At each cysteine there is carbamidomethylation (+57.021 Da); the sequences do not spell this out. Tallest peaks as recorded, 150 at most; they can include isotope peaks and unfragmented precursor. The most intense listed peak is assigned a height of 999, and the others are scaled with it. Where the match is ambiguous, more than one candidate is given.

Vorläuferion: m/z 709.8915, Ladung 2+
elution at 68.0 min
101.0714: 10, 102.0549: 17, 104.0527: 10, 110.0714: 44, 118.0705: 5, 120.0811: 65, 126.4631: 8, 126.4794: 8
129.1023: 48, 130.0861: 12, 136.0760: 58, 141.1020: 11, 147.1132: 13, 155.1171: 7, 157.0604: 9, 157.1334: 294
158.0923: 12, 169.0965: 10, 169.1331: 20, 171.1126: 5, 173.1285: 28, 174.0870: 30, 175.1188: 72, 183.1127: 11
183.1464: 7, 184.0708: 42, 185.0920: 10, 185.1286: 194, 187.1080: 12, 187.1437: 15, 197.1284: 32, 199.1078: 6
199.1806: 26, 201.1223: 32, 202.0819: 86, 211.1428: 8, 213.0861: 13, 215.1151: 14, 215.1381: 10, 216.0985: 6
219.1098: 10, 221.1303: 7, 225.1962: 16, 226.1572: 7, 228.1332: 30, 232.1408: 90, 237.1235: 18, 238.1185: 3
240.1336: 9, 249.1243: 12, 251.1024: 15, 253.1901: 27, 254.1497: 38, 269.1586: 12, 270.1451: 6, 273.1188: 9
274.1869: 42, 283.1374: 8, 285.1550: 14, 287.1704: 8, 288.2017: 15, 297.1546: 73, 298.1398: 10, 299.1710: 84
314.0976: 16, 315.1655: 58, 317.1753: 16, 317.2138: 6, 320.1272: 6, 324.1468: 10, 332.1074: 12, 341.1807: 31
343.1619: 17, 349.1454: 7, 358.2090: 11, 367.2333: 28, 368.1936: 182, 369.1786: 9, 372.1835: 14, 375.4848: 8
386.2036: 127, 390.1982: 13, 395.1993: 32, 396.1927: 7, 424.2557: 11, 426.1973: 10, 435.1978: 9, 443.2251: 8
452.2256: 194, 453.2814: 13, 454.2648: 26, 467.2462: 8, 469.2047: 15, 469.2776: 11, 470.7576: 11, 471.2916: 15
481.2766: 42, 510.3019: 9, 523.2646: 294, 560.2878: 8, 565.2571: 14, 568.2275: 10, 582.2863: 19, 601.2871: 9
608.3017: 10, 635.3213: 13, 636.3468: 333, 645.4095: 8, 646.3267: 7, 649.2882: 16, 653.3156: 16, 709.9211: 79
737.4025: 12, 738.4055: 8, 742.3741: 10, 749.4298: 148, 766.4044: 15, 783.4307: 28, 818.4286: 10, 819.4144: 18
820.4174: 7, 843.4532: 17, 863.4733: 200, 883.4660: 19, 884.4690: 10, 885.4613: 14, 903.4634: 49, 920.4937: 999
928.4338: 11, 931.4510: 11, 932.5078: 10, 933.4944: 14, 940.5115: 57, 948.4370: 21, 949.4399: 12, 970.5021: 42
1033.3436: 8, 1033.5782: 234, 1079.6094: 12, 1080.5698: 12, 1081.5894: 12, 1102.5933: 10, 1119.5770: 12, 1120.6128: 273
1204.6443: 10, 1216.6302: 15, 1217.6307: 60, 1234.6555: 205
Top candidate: AINSLGNLLAGYGR
ID confidence: almost certain
Alternatives: none
Modifications: none
Chemical formula: C62H103N19O19
Error: +0.5 ppm
Explained intensity: 74%
Cleavages seen: 12 of 13
From protein: Protein transport protein sec16 (SMACR_02664, A0A8S9A4I7)
Organism: Sordaria macrospora
Neutral mass: 1417.768 Da
Order not fixed by the main ion series: A1-I2
Fragment annotation: 175.1188 -> y1, 232.1408 -> y2, 395.1993 -> y3, 452.2256 -> y4, 523.2646 -> y5, 636.3468 -> y6, 749.4298 -> y7, 863.4733 -> y8, 920.4937 -> y9, 1033.5782 -> y10, 1120.6128 -> y11, 1234.6555 -> y12, 185.1286 -> b2, 299.1710 -> b3, 386.2036 -> b4, 783.4307 -> b8, 158.0923 -> y1-NH3, 215.1151 -> y2-NH3, 435.1978 -> y4-NH3, 903.4634 -> y9-NH3, 1102.5933 -> y11-H2O, 1217.6307 -> y12-NH3, 368.1936 -> b4-H2O, 369.1786 -> b4-NH3, 481.2766 -> b5-H2O, 766.4044 -> b8-NH3, 157.1334 -> a2, 358.2090 -> a4, 171.1126 -> internal LG, 173.1285 -> internal SL-CO, 174.0870 -> internal NS-CO, 183.1127 -> internal SL-H2O, 184.0708 -> internal NS-H2O, 201.1223 -> internal SL, 202.0819 -> internal NS, 228.1332 -> internal IN, 285.1550 -> internal LGN, 297.1546 -> internal INS-H2O, 315.1655 -> internal INS, 136.0760 -> immonium Y

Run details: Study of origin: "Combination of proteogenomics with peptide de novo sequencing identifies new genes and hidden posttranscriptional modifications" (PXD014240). The biological material was derived from Sordaria macrospora. The sample: strain: R19027 (wild type); genotype: wild type; genome: PRJNA391581; material: mycelium; time: 7 days; medium: BMM liquid medium; method: trypsin digestion, pH 8. Proteins were subjected to digestion with trypsin.